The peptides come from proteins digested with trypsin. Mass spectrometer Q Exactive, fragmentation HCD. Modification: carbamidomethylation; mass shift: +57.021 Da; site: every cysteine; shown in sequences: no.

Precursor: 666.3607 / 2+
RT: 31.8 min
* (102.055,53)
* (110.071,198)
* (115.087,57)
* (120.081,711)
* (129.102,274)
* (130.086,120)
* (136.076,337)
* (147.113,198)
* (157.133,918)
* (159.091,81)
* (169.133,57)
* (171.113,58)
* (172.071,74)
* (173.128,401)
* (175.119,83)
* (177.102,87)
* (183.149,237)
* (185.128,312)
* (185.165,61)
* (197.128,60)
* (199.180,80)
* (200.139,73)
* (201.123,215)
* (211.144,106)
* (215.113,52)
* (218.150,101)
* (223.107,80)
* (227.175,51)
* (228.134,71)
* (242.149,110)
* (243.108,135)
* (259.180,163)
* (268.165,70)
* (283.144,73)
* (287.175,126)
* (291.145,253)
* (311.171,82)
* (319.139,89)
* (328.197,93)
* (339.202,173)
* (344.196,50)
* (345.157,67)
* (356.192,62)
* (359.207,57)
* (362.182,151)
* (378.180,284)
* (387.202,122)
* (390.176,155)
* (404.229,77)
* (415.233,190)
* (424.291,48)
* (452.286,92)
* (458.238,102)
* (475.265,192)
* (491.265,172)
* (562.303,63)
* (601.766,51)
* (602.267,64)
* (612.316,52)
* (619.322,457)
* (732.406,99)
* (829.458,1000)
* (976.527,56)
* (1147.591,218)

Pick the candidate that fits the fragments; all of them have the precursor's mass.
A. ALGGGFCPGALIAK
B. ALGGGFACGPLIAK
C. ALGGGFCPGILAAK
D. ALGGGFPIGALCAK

D, which is ALGGGFPIGALCAK.

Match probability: 99%
Matched peaks: 120.08: immonium F, 129.10: y1-H2O, 130.09: y1-NH3, 147.11: y1, 157.13: a2, 171.11: LG internal, 172.07: GGG internal, 183.15: PI-CO internal, 185.13: b2, 200.14: y2-H2O, 201.12: y2-NH3, 211.14: PI internal, 218.15: y2, 228.13: LGG internal, 242.15: b3, 268.17: PIG internal, 319.14: GGGF internal, 328.20: a5, 339.20: PIGA internal, 345.16: ALC internal, 356.19: b5, 378.18: y3, 415.23: y8++, 452.29: PIGAL internal, 491.27: y4, 562.30: y5, 612.32: PIGALC internal, 619.32: y6, 732.41: y7, 829.46: y8, 976.53: y9, 1147.59: y12